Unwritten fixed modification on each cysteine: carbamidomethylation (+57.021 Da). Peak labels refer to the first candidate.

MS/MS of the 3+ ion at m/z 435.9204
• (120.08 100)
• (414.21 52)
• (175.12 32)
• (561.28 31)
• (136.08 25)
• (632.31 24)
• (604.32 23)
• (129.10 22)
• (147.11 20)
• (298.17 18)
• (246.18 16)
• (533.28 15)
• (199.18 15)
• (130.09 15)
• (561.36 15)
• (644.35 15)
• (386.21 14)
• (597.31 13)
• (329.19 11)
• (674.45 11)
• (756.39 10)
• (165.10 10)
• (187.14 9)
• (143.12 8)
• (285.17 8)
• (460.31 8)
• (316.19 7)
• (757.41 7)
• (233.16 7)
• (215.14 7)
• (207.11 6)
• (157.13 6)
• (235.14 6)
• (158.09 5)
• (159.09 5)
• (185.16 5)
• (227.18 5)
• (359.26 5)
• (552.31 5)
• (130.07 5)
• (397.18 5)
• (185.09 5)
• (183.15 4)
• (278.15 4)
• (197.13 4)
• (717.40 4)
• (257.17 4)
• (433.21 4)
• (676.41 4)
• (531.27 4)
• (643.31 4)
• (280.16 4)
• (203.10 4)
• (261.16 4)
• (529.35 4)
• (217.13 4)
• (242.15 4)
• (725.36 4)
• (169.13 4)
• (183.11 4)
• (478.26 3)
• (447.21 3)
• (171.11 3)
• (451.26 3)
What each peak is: 147.11 (y1), 246.18 (y2), 359.26 (y3), 460.31 (y4), 561.36 (y5), 674.45 (y6), 285.17 (b3), 414.21 (b4), 561.28 (b5), 632.31 (b6), 129.10 (y1-18), 130.09 (y1-17), 397.18 (b4-17), 257.17 (a3), 386.21 (a4), 533.28 (a5), 604.32 (a6), 185.09 (int(TT-18)), 187.14 (int(LT-28)), 197.13 (int(LT-18)), 203.10 (int(TT)), 215.14 (int(LT)), 298.17 (int(LTT-18)), 316.19 (int(LTT)), 120.08 (imm F)
Possible identities:
- RGAEFALTTIVK 99%
PTMs: none; Monoisotopic mass: 1304.7452 Da; Matched intensity: 62%; Cleavages seen: 9 of 11; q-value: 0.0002; Species: Mus musculus; Measured neutral mass: 1304.739 Da

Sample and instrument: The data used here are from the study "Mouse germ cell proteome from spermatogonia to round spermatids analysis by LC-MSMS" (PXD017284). Species of origin: Mus musculus. Cleavage enzyme: trypsin. MS/MS on Q Exactive HF, fragmentation by HCD.